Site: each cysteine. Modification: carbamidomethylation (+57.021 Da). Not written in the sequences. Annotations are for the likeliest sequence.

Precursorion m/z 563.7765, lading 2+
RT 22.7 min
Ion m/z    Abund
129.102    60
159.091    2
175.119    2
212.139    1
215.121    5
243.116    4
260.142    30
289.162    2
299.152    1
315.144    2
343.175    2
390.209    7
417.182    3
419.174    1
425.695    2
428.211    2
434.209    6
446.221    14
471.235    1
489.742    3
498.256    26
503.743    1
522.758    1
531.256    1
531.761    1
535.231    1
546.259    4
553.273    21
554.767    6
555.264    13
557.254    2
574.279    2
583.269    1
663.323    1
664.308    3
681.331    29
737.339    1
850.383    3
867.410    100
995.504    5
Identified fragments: 175.119 [y1 +R]; 289.162 [y2 +N]; 390.209 [y3 +T]; 553.273 [y4 +Y]; 681.331 [y5 +Q]; 867.410 [y6 +W]; 434.209 [y6++]; 995.504 [y7 +K]; 498.256 [y7++]; 260.142 [b2 +MK]; 446.221 [b3 +W]; 574.279 [b4 +Q]; 737.339 [b5 +Y]; 663.323 [y5-H2O]; 664.308 [y5-NH3]; 850.383 [y6-NH3]; 425.695 [y6-NH3++]; 489.742 [y7-NH3++]; 243.116 [b2-NH3]; 428.211 [b3-H2O]; 557.254 [b4-NH3]; 554.767 [parent-H2O++]; 555.264 [parent-NH3++]; 315.144 [internal WQ]; 159.091 [imm. W]
Peptide call: MKWQYTNR, high
Calculated monoisotopic mass: 1125.5389 Da | Precursor error: -0.4 ppm | Explained intensity: 77% | Cleavages seen: 7 of 7 | Neutral mass: 1125.538 Da | Residues whose order the peaks leave open: none

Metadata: Sample details: run type: standard. Peptides were fragmented with HCD. The peptides are synthetic standards.